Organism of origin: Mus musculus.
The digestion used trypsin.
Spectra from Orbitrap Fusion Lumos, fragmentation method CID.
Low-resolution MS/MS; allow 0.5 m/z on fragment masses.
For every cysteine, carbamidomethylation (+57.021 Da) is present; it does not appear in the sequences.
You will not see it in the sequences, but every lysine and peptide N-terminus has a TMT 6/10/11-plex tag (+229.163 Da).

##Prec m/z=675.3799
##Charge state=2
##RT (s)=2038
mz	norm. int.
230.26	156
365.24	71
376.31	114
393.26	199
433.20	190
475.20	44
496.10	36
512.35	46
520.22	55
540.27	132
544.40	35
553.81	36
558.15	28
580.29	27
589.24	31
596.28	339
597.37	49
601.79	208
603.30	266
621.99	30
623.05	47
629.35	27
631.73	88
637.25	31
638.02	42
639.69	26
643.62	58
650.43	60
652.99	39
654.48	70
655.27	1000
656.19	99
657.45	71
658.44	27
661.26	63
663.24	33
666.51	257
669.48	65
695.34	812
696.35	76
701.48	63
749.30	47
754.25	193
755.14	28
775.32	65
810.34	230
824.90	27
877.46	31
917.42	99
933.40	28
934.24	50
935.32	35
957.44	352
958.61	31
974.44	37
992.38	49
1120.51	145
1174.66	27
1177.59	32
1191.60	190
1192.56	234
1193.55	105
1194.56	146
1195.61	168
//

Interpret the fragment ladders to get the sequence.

From precursor m/z 675.3799 and charge 2+, the neutral mass comes to 1348.745 Da.

y series | from C-terminus | start H2O + H+ (19.018):
y1 376.31: +357.29 = K(+229.16)
y2 433.20: +56.89 = G
y3 596.28: +163.08 = Y
y4 695.34: +99.06 = V
y5 810.34: +115.00 = D
y6 957.44: +147.10 = F
Beyond the last y ion, up to the whole peptide (MH+): 392.31 = Y with the terminal +229.16

b ladder (N-terminus first), start = proton (1.007):
b1 393.26: +392.25 = Y with the terminal +229.16
b2 540.27: +147.01 = F
b3 655.27: +115.00 = D
b4 754.25: +98.98 = V
b5 917.42: +163.17 = Y
b6 974.44: +57.02 = G
The whole peptide (MH+ - H2O) lies 357.30 above the last b ion, matching K(+229.16)

With a calculated mass of 1348.743 Da, YFDVYGK is the matched peptide.

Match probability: 99%
Peak assignments: 655.27 [b3+]; 695.34 [y4+]; 957.44 [y6+]; 596.28 [y3+]; 666.51 [p-H2O++]; 810.34 [y5+]; 393.26 [b1+]; 754.25 [b4+]; 433.20 [y2+]; 540.27 [b2+]; 376.31 [y1+]; 917.42 [b5+]; 656.19 [b3+ isotope]; 696.35 [y4+ isotope]; 365.24 [a1+]; 597.37 [y3+ isotope]; 512.35 [a2+]; 974.44 [b6+]; 958.61 [y6+ isotope]; 637.25 [b3-H2O+]; 755.14 [b4+ isotope]